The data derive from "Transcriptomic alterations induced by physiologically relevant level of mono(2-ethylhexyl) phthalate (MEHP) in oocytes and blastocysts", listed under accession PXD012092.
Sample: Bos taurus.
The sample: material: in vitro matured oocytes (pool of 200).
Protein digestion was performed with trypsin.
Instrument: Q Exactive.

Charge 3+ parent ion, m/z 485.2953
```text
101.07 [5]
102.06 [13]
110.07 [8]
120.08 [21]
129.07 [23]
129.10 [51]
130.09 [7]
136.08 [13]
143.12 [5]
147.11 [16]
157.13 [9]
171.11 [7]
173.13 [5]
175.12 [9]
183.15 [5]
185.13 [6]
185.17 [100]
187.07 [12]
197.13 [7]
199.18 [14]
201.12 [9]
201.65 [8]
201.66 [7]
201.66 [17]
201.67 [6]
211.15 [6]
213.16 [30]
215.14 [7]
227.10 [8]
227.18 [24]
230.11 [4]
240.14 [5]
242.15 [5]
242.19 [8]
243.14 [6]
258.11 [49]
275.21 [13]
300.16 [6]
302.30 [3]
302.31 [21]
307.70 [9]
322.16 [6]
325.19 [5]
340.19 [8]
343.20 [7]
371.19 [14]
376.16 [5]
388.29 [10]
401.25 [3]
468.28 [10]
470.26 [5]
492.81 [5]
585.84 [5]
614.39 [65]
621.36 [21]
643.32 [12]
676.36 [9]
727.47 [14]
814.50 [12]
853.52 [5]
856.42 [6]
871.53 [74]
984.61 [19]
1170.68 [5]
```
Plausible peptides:
  VIAGELGSLPELKK, 0.99
Modified residues: none
Elemental formula: C66H116N16O20
Theoretical neutral mass: 1452.8552 Da
Mass error: +6.1 ppm
Bond coverage: 10 of 13
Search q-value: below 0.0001
Protein's organism: Bos taurus
Precursor neutral mass: 1452.864 Da
Stretches of unproven order: V1-I2, G4-E5, P10-E11
Matched peaks: AG-CO internal 101.07 | Imm-E 102.06 | AG internal 129.07 | y1-H2O 129.10 | y1-NH3 130.09 | LG-CO internal 143.12 | y1 147.11 | IA-CO internal 157.13 | LG internal 171.11 | SL-CO internal 173.13 | LP-CO internal 183.15 | IA internal 185.13 | a2 185.17 | GE internal 187.07 | SL internal 201.12 | LP internal 211.15 | b2 213.16 | EL-CO internal 215.14 | PE internal 227.10 | IAG internal 242.15 | LK internal 242.19 | EL internal 243.14 | AGE internal 258.11 | y2 275.21 | GEL internal 300.16 | y5 2+ 307.70 | LPE internal 340.19 | IAGE internal 371.19 | y3 388.29 | PELK internal 468.28 | b5 470.26 | y9 2+ 492.81 | y11 2+ 585.84 | y5 614.39 | y12 2+ 621.36 | y6 727.47 | y7 814.50 | y8-H2O 853.52 | y8 871.53 | y9 984.61 | y11 1170.68